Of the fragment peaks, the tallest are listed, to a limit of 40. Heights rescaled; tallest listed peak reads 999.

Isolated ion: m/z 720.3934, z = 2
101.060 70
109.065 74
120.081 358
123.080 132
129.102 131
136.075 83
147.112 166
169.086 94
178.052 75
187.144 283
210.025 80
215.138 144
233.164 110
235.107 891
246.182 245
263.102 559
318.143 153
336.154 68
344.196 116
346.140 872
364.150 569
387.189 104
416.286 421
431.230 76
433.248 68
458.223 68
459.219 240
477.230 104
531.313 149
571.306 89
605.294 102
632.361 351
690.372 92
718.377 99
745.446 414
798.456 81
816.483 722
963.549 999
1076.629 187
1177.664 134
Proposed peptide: none found
Precursor neutral mass: 1438.772 Da

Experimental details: Sample conditions: organism: bacterioplankton community (unclassified bacteria); material: seawater, 0.2-3 µm filter fraction (free-living bacteria); setting: coastal North Sea, 1 m depth, spring phytoplankton bloom; time: sampling day 7; time of day: 9 pm (late); fraction: gel slice 19. Enzyme: trypsin. Instrument: Q Exactive (fragmentation by HCD).